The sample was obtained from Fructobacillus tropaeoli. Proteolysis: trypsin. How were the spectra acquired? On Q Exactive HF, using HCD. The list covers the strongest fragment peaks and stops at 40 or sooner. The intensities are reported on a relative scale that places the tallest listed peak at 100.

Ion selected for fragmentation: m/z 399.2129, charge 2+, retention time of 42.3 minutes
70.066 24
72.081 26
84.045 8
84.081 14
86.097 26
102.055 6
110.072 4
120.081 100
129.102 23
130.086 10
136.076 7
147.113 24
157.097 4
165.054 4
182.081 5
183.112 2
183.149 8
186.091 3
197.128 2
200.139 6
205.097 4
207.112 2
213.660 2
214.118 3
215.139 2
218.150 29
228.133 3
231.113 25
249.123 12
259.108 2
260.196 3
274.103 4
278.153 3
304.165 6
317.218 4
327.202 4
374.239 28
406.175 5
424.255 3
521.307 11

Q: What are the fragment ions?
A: y1 +K at 147.113 | y2 +A at 218.150 | y3 +V at 317.218 | y4 +G at 374.239 | y5 +F at 521.307 | y1-H2O at 129.102 | y1-NH3 at 130.086 | y2-H2O at 200.139 | b2-H2O at 259.108 | b3-H2O at 406.175 | a1 at 102.055 | a2 at 249.123 | GV internal at 157.097 | FG internal at 205.097 | GVA internal at 228.133 | FGV internal at 304.165 | imm V at 72.081 | imm E-H2O at 84.045 | imm K-NH3 at 84.081 | imm F at 120.081

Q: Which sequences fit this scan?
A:
1) EFFGVAK | secure, 99%

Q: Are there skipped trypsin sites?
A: It has none.